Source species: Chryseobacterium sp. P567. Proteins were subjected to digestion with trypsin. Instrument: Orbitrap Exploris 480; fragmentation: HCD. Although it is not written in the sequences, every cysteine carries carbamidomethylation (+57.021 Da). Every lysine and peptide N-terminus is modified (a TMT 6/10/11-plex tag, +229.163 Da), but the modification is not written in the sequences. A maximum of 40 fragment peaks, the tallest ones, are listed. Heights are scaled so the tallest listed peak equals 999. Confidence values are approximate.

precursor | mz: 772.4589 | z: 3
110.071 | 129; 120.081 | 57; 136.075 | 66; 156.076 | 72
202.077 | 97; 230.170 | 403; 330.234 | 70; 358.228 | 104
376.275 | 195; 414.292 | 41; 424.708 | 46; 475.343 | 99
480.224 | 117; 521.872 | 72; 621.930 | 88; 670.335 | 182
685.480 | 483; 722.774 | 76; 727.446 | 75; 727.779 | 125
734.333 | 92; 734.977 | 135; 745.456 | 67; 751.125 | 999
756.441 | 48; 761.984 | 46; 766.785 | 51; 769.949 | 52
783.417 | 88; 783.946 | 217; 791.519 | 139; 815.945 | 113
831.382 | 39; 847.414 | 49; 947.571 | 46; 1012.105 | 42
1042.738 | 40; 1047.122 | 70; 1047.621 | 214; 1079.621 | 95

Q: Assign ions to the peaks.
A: 376.28 y1, 475.34 y2, 685.48 y4, 1042.74 y5, 521.87 y5++, 621.93 y7++, 734.98 y9++, 791.52 y10++, 358.23 b1, 734.33 b4, 847.41 b5, 815.95 b10++, 670.34 b4-CH4SO, 783.42 b5-CH4SO, 330.23 a1, 751.13 p-CH4SO+++, 766.79 p-NH3+++, 230.17 intact tag

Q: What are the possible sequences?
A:
  QM(+15.99)NDLPESLKPIVK (0.99)

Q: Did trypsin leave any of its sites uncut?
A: Zero.